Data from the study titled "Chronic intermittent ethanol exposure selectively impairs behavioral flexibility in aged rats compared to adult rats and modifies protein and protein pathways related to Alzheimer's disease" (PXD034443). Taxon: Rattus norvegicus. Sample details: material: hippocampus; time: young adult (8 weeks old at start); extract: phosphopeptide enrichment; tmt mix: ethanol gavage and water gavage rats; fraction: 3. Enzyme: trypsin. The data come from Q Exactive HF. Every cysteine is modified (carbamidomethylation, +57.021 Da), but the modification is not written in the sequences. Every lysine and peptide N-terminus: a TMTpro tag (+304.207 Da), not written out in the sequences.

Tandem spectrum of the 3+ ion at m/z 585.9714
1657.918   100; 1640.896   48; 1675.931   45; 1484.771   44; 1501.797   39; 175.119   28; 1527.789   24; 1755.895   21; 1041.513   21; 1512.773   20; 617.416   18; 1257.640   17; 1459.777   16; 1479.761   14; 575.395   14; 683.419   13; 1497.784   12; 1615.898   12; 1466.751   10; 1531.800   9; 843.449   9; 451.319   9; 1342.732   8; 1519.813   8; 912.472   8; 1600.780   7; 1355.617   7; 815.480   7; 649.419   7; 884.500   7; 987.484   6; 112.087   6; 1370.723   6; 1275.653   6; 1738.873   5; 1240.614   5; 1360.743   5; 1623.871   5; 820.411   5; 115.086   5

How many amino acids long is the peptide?
Peptide length = 11 residues.

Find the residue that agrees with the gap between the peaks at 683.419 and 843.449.
Measured gap 160.030 versus residue mass 160.031: a match to cysteine (C) with carbamidomethylation.

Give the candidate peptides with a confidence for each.
RRES[+79.9663]CPANILR
Estimated confidence: 0.99

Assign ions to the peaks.
175.119 → y(1)
683.419 → y(6)
843.449 → y(7)
617.416 → b(2)
1355.617 → b(8)
912.472 → y(8)-H3PO4
1041.513 → y(9)-H3PO4
815.480 → b(4)-H3PO4
1257.640 → b(8)-H3PO4
1370.723 → b(9)-H3PO4
1755.895 → prec
112.087 → R-NH3 immonium

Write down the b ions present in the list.
b2 and b8.

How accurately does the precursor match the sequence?
theoretical_mz=585.9718; error=-0.7 ppm.

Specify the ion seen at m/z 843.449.
m/z: 843.449 | Ion: y(7) | Description: the last 7 residues (CPANILR), charge 1+